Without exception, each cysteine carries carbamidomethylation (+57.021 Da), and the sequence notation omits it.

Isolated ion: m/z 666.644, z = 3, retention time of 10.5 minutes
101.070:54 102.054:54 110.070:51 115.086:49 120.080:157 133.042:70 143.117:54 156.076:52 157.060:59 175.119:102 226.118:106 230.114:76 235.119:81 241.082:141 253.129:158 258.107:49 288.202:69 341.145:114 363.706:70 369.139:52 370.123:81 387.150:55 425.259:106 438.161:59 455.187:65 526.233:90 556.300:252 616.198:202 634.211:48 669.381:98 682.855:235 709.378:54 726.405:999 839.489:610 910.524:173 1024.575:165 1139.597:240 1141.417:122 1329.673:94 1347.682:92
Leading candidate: QEECSPQDNALGLMHLR
Match probability: 99%
Mods: only the fixed ones
Chemical formula: C81H132N26O29S2
Calculated mass: 1996.9095 Da
Backbone bonds with an ion: 13 of 16
Peak labels: a1 (101.070), imm(E) (102.054), imm(H) (110.070), imm(C(cam)) (133.042), y1 (175.119), int PQ (226.118), a2 (230.114), b2-17 (241.082), b2 (258.107), y2 (288.202), int PQD (341.145), y6(2+) (363.706), b3-18 (369.139), b3-17 (370.123), b3 (387.150), y3 (425.259), int PQDN (455.187), y4 (556.300), b5-18 (616.198), b5 (634.211), y5 (669.381), y12(2+) (682.855), y6-17 (709.378), y6 (726.405), y7 (839.489), y8 (910.524), y9 (1024.575), y10 (1139.597), b10-18 (1141.417), y12-17 (1347.682)

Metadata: Protease: trypsin. Which instrument? Orbitrap Fusion Lumos.